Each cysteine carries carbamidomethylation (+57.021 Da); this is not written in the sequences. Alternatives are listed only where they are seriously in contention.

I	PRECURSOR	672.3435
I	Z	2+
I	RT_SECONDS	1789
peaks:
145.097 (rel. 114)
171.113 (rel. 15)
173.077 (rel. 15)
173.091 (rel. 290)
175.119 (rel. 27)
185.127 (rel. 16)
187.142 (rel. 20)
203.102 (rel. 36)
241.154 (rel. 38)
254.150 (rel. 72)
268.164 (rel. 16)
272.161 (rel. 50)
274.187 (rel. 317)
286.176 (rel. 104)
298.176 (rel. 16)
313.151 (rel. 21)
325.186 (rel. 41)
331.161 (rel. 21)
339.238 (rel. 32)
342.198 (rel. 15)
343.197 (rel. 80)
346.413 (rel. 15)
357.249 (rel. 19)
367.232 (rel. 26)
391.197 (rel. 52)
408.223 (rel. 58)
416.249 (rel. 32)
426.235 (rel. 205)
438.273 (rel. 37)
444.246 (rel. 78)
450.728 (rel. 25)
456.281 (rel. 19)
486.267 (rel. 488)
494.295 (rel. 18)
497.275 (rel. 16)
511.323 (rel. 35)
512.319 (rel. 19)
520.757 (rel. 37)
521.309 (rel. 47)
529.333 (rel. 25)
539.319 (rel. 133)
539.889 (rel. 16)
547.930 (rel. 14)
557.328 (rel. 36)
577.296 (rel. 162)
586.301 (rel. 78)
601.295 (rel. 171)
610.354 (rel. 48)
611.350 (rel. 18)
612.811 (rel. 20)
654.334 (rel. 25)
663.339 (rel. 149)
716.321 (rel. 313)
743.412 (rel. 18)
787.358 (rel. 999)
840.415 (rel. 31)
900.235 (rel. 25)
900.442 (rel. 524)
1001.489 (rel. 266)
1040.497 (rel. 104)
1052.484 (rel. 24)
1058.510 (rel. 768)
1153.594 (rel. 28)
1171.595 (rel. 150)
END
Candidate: TALGTIADDPDVR [99%]
Formula: C56H94N16O22 | Precursor error: -0.3 ppm | Backbone bonds with an ion: 10 of 12 | Organism: Ferrimicrobium acidiphilum
Assignments: y7 787.358, y10 1058.510, y8 900.442, y4 486.267, y2 274.187, y6 716.321, b2 173.091, y9 1001.489, b5-H2O 426.235, y5 601.295, y11-H2O++ 577.296, y11 1171.595, prec-H2O++ 663.339, b6-H2O 539.319, a2 145.097, y10-H2O 1040.497, b3 286.176, b4 343.197, y11++ 586.301, b5 444.246, LGT-H2O internal 254.150, LGT internal 272.161, b7-H2O 610.354, b4-H2O 325.186, y10-H2O++ 520.757, b6 557.328, a5 416.249, b9-H2O 840.415, y11-H2O 1153.594, y1 175.119, a6 529.333, y8++ 450.728, b11-H2O 1052.484, y12-H2O++ 612.811, AL internal 185.127, b3-H2O 268.164, LG internal 171.113

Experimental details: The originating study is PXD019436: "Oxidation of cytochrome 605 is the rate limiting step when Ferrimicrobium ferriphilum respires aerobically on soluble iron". The sample was prepared from Ferrimicrobium acidiphilum DSM 19497. Recorded for this sample: strain: DSM 19497; material: cells. Enzyme used for proteolysis: trypsin. MS2 spectra: HCD, acquired on Orbitrap Fusion.